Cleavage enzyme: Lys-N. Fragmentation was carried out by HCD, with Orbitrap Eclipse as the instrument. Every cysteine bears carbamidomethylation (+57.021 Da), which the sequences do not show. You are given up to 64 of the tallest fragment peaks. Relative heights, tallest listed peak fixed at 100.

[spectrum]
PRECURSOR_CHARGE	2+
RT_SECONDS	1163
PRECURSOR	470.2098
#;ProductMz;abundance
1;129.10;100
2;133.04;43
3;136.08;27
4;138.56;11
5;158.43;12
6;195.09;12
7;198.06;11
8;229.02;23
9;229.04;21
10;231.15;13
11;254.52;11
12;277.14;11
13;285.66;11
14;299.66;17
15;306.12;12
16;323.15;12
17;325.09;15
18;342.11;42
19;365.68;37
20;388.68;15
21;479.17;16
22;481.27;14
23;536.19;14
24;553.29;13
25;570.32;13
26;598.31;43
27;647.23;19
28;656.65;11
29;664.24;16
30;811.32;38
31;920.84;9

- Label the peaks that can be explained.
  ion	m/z
y2	342.11
y3	479.17
y4	536.19
y5	664.24
y6	811.32
b5	598.31
b5++	299.66
y5-NH3	647.23
a5	570.32
internal QGH	323.15
imm. C(cam)	133.04
imm. Y	136.08

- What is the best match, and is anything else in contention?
  KFQGHCY
Certainty: 0.99

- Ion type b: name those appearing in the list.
  b5.

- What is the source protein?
  Neurocan core protein (NCAN, O14594), residues 1094 to 1100.

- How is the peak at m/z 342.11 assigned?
  The signal at m/z 342.11 corresponds to y2, namely the last 2 residues (CY), charge 1+.